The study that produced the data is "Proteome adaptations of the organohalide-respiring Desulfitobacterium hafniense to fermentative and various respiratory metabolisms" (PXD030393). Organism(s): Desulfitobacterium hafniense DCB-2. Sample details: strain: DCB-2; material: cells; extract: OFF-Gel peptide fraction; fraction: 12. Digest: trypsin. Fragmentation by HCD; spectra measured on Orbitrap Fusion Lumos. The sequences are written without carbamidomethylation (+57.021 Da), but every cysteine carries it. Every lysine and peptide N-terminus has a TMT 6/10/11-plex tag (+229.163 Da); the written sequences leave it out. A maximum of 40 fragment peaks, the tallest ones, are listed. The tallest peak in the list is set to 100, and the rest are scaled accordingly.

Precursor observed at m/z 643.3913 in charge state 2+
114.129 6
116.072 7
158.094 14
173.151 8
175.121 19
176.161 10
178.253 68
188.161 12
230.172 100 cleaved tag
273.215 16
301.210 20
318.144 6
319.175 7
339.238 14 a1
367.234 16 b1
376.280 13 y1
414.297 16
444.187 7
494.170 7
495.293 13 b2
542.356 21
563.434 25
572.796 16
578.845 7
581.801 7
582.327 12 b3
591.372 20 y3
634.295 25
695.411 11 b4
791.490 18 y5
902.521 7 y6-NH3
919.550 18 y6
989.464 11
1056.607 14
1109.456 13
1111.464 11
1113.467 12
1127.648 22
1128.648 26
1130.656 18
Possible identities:
* HQSISQK	very high
PTMs: only the fixed ones
Molecular formula: C50[13C]8H98N14[15N]2O16
Calculated mass: 1284.7556 Da
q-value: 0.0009
Source protein: UPF0122 protein Dhaf_3762 (Dhaf_3762, B8FRL8)
Residues: 105-111
Organism: Desulfitobacterium hafniense
Neutral mass: 1284.768 Da